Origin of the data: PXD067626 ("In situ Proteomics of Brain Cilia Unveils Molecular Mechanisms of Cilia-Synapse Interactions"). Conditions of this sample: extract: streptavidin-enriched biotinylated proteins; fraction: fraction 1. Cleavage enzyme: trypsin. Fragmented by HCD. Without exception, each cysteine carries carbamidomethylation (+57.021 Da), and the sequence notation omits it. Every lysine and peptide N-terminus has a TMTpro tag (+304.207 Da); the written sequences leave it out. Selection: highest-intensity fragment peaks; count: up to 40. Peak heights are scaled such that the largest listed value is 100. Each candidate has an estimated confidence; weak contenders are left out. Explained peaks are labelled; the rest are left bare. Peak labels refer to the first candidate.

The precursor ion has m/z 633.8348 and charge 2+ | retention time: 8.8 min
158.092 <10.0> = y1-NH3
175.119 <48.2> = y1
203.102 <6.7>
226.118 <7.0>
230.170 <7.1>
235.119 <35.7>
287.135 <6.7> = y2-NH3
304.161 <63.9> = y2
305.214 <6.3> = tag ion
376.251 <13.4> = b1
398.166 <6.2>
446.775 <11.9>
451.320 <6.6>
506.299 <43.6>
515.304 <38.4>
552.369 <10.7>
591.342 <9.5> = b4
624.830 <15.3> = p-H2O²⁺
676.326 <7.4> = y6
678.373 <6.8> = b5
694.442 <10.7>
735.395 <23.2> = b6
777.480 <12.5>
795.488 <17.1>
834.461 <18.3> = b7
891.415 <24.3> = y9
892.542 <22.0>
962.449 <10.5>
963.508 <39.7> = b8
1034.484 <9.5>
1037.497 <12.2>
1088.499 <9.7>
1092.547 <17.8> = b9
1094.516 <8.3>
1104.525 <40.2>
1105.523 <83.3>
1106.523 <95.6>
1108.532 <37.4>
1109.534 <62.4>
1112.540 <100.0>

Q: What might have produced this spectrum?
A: AGSASGVEER [near certain, 99%]